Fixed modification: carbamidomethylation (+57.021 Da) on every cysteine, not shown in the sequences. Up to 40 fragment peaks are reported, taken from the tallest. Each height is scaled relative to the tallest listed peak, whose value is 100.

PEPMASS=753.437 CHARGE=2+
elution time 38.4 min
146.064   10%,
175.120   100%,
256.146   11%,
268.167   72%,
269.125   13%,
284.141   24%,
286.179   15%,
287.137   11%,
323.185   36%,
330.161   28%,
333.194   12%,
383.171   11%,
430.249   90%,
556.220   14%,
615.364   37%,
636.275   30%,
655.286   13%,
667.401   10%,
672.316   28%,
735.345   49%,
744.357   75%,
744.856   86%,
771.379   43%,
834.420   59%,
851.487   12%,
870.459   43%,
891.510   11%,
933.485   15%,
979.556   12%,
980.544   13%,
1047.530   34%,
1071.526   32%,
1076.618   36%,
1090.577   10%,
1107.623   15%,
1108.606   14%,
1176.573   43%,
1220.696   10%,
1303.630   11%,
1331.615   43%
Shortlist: {"ATLLQQVHGKPWK": 0.99}
PTMs: none | Matched intensity: 30% | Bonds covered: 8 of 12 | Protein match: tRNA wybutosine-synthesizing protein 2 homolog (TRMT12, Q53H54) | Neutral mass: 1504.859 Da | Residues whose order the peaks leave open: A1-T2, V7-H8, G9-K10, W12-K13
Explained peaks:
146.064   10% <none>,
175.120   100% <none>,
256.146   11% <none>,
268.167   72% <b3-H2O+>,
269.125   13% <none>,
284.141   24% <none>,
286.179   15% <b3+>,
287.137   11% <none>,
323.185   36% <internal-HGK>,
330.161   28% <none>,
333.194   12% <y2+>,
383.171   11% <none>,
430.249   90% <y3+>,
556.220   14% <none>,
615.364   37% <y5+>,
636.275   30% <none>,
655.286   13% <none>,
667.401   10% <y11++>,
672.316   28% <none>,
735.345   49% <none>,
744.357   75% <none>,
744.856   86% <none>,
771.379   43% <none>,
834.420   59% <none>,
851.487   12% <y7+>,
870.459   43% <none>,
891.510   11% <b8+>,
933.485   15% <none>,
979.556   12% <y8+>,
980.544   13% <none>,
1047.530   34% <none>,
1071.526   32% <none>,
1076.618   36% <b10+>,
1090.577   10% <y9-NH3+>,
1107.623   15% <y9+>,
1108.606   14% <none>,
1176.573   43% <none>,
1220.696   10% <y10+>,
1303.630   11% <none>,
1331.615   43% <none>

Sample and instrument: Sample from Homo sapiens. MS/MS fragmentation: HCD.